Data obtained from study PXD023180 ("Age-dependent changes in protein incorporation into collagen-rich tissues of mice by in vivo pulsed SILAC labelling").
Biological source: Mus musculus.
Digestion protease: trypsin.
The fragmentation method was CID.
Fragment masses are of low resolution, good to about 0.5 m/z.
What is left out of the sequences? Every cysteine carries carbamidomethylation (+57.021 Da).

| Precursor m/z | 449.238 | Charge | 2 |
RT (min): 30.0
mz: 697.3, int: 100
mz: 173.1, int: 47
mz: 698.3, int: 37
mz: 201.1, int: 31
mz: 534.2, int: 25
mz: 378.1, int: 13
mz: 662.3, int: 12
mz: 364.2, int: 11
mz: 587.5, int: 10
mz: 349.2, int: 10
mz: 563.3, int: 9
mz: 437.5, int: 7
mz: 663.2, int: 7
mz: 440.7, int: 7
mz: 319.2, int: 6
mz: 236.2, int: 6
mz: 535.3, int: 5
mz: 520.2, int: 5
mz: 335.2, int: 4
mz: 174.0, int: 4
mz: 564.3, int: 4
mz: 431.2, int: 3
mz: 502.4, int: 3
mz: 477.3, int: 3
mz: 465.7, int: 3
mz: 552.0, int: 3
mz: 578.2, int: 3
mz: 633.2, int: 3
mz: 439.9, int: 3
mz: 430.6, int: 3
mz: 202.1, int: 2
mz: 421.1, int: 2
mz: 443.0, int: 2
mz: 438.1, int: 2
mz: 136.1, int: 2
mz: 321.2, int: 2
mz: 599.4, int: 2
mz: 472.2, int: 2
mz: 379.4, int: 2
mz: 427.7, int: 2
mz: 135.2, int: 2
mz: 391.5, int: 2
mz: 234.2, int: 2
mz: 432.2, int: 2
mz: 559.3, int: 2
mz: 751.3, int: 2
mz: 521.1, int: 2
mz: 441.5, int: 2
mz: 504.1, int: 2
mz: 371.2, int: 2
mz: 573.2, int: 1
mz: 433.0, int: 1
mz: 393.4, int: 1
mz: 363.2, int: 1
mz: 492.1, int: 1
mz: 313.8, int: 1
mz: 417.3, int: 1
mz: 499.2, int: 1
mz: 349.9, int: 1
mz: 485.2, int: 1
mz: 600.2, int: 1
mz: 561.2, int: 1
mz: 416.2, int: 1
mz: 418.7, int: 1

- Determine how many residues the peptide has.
  9 residues in total.

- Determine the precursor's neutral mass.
  Take the m/z, subtract 1.00728, multiply what remains by 2, and you get 896.461 Da.

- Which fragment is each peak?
  imm Y 136.1
a2 173.1
b2 201.1
y3 321.2
y7 2+ 349.2
b3 364.2
y4 378.1
b4 421.1
y5 477.3
b5 520.2
b5 isotope 521.1
y6 534.2
y6 isotope 535.3
y7 697.3
y7 isotope 698.3

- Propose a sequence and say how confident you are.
  SLYGVGSSK
Confidence in the match: high, 99%
Not ruled out: none

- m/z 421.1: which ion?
  The ion b4 gives the peak at m/z 421.1; it corresponds to the first 4 residues (SLYG), charge 1+.

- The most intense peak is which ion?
  The ion observed at m/z 697.3 is y7. It represents the last 7 residues (YGVGSSK), charge 1+.

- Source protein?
  Keratin, type II cytoskeletal 6A (Krt6a, P50446), residues 58 to 66 (other genes whose proteins hold it: 2).